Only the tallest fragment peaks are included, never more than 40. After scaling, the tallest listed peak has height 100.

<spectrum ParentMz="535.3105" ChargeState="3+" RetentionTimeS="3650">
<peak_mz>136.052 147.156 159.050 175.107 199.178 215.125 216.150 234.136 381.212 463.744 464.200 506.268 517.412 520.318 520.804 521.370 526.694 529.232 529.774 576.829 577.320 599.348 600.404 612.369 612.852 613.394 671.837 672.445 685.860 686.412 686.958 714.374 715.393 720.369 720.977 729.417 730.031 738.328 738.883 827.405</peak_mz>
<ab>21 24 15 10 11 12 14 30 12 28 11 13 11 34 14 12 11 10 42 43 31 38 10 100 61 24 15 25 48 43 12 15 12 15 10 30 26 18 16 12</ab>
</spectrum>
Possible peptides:
* RRLLEEEIIAFSK: 99%
Modifications: none; Molecular formula: C72H122N20O21; Calculated monoisotopic mass: 1602.9093 Da; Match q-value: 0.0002; From protein: Septin-10 (SEPTIN10, Q9P0V9); Residues: 410-422; Stretches of unproven order: R1-E7
Identified fragments: y2 = 234.136, y3 = 381.212, b7++ = 463.744, b8++ = 520.318, b9++ = 576.829, b10++ = 612.369, b12++ = 729.417, y12-H2O++ = 715.393, b4-H2O = 521.370

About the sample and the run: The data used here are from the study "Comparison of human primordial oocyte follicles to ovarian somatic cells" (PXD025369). Taxon: Homo sapiens. Experimental condition: clinical group: ovarian surgery patients. The protease here was trypsin. Recorded with HCD fragmentation (instrument: Orbitrap Eclipse).